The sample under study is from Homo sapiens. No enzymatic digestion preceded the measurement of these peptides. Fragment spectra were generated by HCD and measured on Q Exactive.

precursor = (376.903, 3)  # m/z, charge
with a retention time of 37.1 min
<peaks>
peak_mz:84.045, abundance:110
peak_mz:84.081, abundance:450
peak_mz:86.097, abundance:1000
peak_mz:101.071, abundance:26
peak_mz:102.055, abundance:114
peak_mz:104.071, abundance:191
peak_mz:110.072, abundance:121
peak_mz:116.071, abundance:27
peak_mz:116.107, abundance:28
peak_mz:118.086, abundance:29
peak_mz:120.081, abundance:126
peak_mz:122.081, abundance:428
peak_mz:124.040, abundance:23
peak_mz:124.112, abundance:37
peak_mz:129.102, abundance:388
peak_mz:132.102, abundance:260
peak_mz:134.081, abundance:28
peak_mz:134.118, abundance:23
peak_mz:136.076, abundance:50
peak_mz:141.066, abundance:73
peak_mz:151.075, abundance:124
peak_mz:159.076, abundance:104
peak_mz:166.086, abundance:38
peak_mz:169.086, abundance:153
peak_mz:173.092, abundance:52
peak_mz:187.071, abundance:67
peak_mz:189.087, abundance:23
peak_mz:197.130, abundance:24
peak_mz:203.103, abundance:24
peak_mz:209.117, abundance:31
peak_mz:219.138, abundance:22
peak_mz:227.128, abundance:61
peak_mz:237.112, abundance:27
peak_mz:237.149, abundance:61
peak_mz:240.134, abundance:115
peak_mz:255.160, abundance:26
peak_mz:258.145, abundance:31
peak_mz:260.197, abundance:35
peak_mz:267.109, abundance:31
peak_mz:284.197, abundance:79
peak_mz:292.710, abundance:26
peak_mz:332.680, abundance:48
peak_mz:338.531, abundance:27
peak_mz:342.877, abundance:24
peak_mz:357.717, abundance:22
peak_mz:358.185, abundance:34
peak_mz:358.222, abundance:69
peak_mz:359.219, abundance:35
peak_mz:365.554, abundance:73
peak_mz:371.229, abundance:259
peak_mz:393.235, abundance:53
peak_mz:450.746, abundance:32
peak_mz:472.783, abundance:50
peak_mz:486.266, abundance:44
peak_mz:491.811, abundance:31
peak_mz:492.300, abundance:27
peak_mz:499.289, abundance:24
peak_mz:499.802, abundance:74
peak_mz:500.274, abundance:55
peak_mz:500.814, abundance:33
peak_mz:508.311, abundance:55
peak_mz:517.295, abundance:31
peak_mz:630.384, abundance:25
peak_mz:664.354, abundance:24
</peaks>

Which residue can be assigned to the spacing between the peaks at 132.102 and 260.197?
gap=128.095; residue=lysine (K); residue mass=128.095

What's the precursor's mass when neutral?
Applying (m/z − 1.00728) × 3 yields 1127.687 Da.

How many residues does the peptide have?
9 residues long.

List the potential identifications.
KEKLLQEKL (99%)

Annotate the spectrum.
132.10 y1 | 260.20 y2 | 517.30 y4 | 630.38 y5 | 258.15 b2 | 499.29 y4-H2O | 500.27 y4-NH3 | 240.13 b2-H2O | 371.23 precursor-NH3^3+ | 84.05 immonium E-H2O | 84.08 immonium K-NH3 | 86.10 immonium L/I | 101.07 immonium Q | 102.06 immonium E

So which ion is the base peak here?
Peak at m/z 86.097, assigned immonium L/I: the immonium ion of leucine or isoleucine.